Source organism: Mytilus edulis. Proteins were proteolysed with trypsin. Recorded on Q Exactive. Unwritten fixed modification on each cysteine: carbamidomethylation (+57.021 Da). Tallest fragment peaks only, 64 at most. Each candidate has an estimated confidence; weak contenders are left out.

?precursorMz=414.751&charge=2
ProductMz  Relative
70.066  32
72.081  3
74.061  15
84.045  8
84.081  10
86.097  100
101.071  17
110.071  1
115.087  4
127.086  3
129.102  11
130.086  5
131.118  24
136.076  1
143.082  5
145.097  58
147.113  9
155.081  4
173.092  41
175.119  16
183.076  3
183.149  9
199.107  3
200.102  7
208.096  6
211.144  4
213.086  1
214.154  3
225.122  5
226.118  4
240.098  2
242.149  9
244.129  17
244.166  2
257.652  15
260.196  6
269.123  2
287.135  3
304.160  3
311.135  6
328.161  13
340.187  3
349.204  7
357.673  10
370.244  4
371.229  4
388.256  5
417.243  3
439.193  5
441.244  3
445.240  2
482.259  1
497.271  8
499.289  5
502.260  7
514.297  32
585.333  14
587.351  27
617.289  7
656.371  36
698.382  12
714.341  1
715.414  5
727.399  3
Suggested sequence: LQAQQIK
Certainty: 0.95
Chemical formula: C36H65N11O11; Calculated monoisotopic mass: 827.4865 Da; Explained intensity: 37%; Cleavages seen: 5 of 6; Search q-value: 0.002; Stretches of unproven order: A3-Q4
Fragment annotation: L/I immonium (86.097); y5 (587.351); Q immonium (101.071); QAQ internal (328.161); y6-NH3 (698.382); y1-H2O (129.102); K-NH3 immonium (84.081); b2 (242.149); y1 (147.113); Q-NH3 immonium (84.045); y2 (260.196); b2-NH3 (225.122); y4-NH3 (499.289); y1-NH3 (130.086); y3 (388.256); y6 (715.414); y3-H2O (370.244); y3-NH3 (371.229); a2 (214.154); b4 (441.244)
Further peaks fit a co-eluting peptide: TAAAPIER, charge 2, m/z 414.73; its peaks: b2 (173.092); y1 (175.119); b3 (244.129); y2 (304.160); y3 (417.243); y4 (514.297); y5 (585.333); y6 (656.371)